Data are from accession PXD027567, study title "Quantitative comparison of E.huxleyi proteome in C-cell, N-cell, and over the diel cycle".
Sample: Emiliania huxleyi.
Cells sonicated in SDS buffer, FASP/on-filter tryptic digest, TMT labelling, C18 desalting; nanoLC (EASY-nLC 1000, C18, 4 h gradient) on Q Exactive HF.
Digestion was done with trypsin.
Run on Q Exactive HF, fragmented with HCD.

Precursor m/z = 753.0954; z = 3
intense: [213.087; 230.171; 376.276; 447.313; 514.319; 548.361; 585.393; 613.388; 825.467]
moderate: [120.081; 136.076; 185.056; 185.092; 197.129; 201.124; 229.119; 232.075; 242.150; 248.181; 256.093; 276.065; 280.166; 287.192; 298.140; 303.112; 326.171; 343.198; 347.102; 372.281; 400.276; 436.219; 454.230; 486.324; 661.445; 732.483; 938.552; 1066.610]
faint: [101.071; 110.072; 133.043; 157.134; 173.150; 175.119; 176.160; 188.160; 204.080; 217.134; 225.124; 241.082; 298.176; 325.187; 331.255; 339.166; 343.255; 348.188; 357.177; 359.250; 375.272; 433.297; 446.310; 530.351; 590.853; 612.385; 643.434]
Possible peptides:
#1 (+229.16)-GINVPDLQIDC(+57.02)AALTAK(+229.16) (prob. 99%)
Formula: C93[13C]8H171N23[15N]2O30S
Monoisotopic mass: 2256.2553 Da
Bonds covered: 12 of 16
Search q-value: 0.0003
Protein's organism: Emiliania huxleyi
Order not shown by the fragments: P5-D6, I9-A12
Peak identities:
immonium Q	101.071
immonium C(cam)	133.043
int. PD-CO	185.092
int. VP	197.129
int. DL-CO	201.124
int. C(+57.02)A-CO	204.080
int. PD	213.087
int. DL	229.119
intact tag	230.171
int. C(+57.02)A	232.075
int. LQ	242.150
int. DC(+57.02)	276.065
b1	287.192
int. C(+57.02)AA	303.112
int. PDL	326.171
int. DC(+57.02)A	347.102
int. DLQ	357.177
y1-NH3	359.250
a2	372.281
y1	376.276
b2	400.276
y2	447.313
int. PDLQ	454.230
a3	486.324
b3	514.319
y3-H2O	530.351
y3	548.361
a4	585.393
b4	613.388
y4-H2O	643.434
y4	661.445
y5	732.483
b6	825.467
b7	938.552
b8	1066.610